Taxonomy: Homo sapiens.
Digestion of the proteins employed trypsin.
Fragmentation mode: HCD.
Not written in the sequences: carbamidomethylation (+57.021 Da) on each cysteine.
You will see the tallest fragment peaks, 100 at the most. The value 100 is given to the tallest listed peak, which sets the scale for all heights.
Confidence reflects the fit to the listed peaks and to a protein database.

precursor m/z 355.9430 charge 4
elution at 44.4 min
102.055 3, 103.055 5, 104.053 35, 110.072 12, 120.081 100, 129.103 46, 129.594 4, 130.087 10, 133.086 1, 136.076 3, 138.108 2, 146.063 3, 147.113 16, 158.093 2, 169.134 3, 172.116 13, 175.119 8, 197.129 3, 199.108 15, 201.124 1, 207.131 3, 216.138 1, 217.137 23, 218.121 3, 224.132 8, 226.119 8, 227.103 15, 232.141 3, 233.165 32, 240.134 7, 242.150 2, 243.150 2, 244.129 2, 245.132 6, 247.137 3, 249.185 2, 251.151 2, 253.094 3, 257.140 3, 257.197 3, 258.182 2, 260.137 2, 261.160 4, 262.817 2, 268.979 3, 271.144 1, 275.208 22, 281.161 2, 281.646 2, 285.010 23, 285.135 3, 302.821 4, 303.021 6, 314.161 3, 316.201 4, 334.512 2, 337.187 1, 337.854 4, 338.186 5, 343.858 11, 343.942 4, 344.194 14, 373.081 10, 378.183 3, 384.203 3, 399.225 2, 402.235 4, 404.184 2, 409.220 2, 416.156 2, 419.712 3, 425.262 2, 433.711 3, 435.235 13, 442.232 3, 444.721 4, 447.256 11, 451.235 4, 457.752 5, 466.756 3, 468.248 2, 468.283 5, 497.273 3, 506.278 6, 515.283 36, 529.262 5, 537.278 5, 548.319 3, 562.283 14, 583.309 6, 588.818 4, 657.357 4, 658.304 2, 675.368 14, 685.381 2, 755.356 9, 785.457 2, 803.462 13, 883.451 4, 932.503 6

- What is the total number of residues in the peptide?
  Its length is 12 residues.

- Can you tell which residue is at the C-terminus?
  Lysine (K).

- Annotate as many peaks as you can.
    102.055 imm E
  104.053 imm M
  120.081 imm F
  129.103 y(1)-H2O+
  129.594 y(2)-NH3++
  130.087 y(1)-NH3+
  138.108 y(2)++
  147.113 y(1)+
  199.108 internal PE-CO
  217.137 a(2)+
  224.132 y(4)++
  227.103 internal PE
  233.165 internal LF-CO
  244.129 internal DK
  245.132 b(2)+
  257.197 y(2)-H2O+
  258.182 y(2)-NH3+
  261.160 internal LF
  275.208 y(2)+
  281.646 y(5)++
  338.186 y(6)++
  343.858 y(9)+++
  344.194 y(9)+++ 13C
  402.235 y(7)++
  447.256 y(4)+
  457.752 y(8)-H2O++
  466.756 y(8)++
  468.283 internal PEKL
  506.278 y(9)-H2O++
  515.283 y(9)++
  562.283 y(5)+
  583.309 internal PEKLD
  588.818 y(10)++
  657.357 y(6)-H2O+
  675.368 y(6)+
  785.457 y(7)-H2O+
  803.462 y(7)+
  932.503 y(8)+

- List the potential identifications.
  MLFPEKLDGDKK
Est. probability: 99%

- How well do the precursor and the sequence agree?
  From the calculated m/z, 355.9431, an error of -0.2 ppm follows.

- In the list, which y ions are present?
  y1, y2, y4, y5, y6, y7, y8, y9 and y10.